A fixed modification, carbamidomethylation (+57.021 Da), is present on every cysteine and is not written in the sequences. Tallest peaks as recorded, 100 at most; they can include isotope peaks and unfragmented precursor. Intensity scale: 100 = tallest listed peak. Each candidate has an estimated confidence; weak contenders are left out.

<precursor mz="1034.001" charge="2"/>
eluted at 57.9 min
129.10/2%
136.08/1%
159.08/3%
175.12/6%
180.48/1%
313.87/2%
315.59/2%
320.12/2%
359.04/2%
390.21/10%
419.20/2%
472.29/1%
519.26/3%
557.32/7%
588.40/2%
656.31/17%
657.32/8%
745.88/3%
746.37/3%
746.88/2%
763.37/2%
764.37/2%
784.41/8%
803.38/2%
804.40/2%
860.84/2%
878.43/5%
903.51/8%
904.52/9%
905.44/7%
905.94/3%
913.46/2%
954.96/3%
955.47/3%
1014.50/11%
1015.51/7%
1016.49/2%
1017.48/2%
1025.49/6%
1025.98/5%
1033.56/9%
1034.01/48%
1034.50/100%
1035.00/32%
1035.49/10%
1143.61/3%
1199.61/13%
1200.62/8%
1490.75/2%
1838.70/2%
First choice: SAVGFDYQGKTEKHESQR - firm, 99%
Molecular formula: C88H135N27O31 | Calculated mass: 2065.9817 Da | Bond coverage: 12 of 17 | From protein: Src substrate cortactin (CTTN, Q14247) | Species: Homo sapiens
Assignments:
imm(Y)	136.08
b2	159.08
y1	175.12
int GFD	320.12
y3	390.21
int VGFD	419.20
y4	519.26
y5	656.31
y5 isotope	657.32
y12²⁺	745.88
y6	784.41
y13²⁺	803.38
y15²⁺	905.44
y15²⁺ isotope	905.94
y7	913.46
y16²⁺	954.96
y16²⁺ isotope	955.47
y8	1014.50
y8 isotope	1015.51
parent-NH3²⁺	1025.49
parent-NH3²⁺ isotope	1025.98
parent²⁺	1034.01
parent²⁺ isotope	1034.50
parent²⁺ 2nd isotope	1035.00
y10	1199.61
y10 isotope	1200.62
y12	1490.75

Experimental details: organism=Homo sapiens. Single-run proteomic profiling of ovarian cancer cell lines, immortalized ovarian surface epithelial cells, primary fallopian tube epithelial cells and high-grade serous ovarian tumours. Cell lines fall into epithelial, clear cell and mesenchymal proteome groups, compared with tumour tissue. enzyme=trypsin. Frag. method: HCD.